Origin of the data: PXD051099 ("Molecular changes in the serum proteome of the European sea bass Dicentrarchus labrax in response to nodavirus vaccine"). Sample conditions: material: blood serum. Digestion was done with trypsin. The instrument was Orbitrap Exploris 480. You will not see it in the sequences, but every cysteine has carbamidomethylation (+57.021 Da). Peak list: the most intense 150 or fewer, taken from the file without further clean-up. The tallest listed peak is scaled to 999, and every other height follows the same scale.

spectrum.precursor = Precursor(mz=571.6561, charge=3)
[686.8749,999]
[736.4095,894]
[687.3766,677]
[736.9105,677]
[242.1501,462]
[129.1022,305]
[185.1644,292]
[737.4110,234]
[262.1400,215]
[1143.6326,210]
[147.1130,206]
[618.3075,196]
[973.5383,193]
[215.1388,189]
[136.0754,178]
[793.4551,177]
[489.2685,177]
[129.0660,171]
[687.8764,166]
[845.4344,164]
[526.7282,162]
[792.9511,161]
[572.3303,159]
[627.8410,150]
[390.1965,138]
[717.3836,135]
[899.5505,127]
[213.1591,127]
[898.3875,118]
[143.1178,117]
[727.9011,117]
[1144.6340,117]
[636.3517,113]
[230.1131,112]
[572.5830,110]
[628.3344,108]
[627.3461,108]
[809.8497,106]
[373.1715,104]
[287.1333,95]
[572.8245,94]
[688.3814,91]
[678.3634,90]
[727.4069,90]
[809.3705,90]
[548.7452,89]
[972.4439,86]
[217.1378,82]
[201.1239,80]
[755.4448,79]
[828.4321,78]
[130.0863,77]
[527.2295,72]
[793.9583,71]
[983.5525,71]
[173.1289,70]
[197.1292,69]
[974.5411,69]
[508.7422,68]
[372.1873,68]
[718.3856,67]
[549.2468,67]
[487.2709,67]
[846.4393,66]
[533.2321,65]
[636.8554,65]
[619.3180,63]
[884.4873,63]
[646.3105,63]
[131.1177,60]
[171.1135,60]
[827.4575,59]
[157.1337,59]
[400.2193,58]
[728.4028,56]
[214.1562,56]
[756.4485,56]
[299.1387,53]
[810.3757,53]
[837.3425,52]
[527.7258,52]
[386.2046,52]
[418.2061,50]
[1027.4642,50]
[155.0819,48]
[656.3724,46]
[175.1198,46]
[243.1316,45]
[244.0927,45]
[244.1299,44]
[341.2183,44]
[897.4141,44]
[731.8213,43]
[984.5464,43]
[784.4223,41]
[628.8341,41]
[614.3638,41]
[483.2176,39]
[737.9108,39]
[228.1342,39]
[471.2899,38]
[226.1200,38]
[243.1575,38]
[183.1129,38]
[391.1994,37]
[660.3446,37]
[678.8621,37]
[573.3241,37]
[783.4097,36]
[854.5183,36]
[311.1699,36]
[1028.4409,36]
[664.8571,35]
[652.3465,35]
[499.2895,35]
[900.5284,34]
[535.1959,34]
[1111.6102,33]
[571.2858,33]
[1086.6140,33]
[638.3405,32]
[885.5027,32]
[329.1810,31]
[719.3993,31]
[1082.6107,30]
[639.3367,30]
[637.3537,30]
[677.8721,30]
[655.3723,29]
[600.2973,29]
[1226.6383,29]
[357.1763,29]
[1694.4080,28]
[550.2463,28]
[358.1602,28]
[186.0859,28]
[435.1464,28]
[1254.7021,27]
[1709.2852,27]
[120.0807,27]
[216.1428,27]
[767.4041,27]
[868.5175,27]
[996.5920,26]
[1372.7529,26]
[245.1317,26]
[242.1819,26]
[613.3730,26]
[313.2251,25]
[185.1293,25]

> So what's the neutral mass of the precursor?
1711.946 Da, where the mass equals 3 times (m/z − 1.00728).

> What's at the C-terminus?
K (lysine).

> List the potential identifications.
GAIVTQGLKQVEVQDK
How sure: very high
Alternative assignments: -

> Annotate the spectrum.
129.07 b2 | 129.10 y1-H2O | 130.09 y1-NH3 | 143.12 internal-GL-CO | 147.11 y1 | 157.13 internal-AI-CO | 171.11 internal-GL | 173.13 internal-VT-CO | 183.11 internal-VT-H2O | 185.13 internal-AI | 185.16 internal-IV-CO | 186.09 internal-QG | 201.12 internal-VT | 213.16 internal-IV | 214.16 a3 | 228.13 internal-QV | 230.11 internal-TQ | 242.15 b3 | 244.09 internal-QD | 244.13 y2-H2O | 262.14 y2 | 287.13 internal-TQG | 311.17 internal-VTQ-H2O | 313.23 a4 | 329.18 internal-VTQ | 341.22 b4 | 357.18 internal-QVE | 372.19 y3-H2O | 373.17 y3-NH3 | 386.20 internal-VTQG | 390.20 y3 | 391.20 y3 iso1 | 400.22 internal-TQGL | 487.27 y8^2+ | 489.27 y4 | 600.30 y5-H2O | 618.31 y5 | 627.35 b7 | 627.84 y11-NH3^2+ | 636.35 y11^2+ | 636.86 y11^2+ iso1 | 637.35 y11^2+ iso2 | 677.87 y12-H2O^2+ | 678.36 y12-NH3^2+ | 678.86 y12-NH3^2+ iso1 | 686.87 y12^2+ | 687.38 y12^2+ iso1 | 687.88 y12^2+ iso2 | 688.38 y12^2+ iso3 | 717.38 y6 | 718.39 y6 iso1 | 727.41 y13-H2O^2+ | 727.90 y13-NH3^2+ | 728.40 y13-NH3^2+ iso1 | 736.41 y13^2+ | 736.91 y13^2+ iso1 | 737.41 y13^2+ iso2 | 737.91 y13^2+ iso3 | 792.95 y14^2+ | 793.46 y14^2+ iso1 | 793.96 y14^2+ iso2 | 845.43 y7 | 846.44 y7 iso1 | 868.52 b9 | 973.54 y8 | 974.54 y8 iso1 | 996.59 b10 | 1086.61 y9 | 1143.63 y10 | 1144.63 y10 iso1 | 1372.75 y12

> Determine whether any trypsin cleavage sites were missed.
Total missed: 1 (after K9).

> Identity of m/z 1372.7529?
That peak, m/z 1372.7529, is y12: the last 12 residues (TQGLKQVEVQDK), charge 1+.

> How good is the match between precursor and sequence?
The theoretical m/z is 571.6562, which gives an error of -0.2 ppm.